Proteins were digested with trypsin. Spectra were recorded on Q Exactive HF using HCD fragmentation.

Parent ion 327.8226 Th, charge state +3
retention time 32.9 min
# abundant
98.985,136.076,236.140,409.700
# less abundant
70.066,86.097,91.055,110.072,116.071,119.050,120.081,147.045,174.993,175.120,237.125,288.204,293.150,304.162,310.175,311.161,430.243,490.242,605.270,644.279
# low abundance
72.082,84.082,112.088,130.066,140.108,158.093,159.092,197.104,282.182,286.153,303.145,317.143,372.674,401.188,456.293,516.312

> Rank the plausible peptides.
YGRDWER (secure)

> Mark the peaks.
175.120 is y1 +R, 304.162 is y2 +E, 490.242 is y3 +W, 605.270 is y4 +D, 409.700 is y6²⁺ +GR, 158.093 is y1-NH3, 286.153 is y2-H2O, 372.674 is y5-NH3²⁺, 401.188 is y6-NH3²⁺, 112.088 is R-NH3 immonium, 136.076 is Y immonium, 159.092 is W immonium

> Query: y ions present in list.
y1, y2, y3, y4 and y6.

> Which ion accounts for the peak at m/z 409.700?
The ion observed at m/z 409.700 is y6²⁺. It represents the last 6 residues (GRDWER), charge 2+.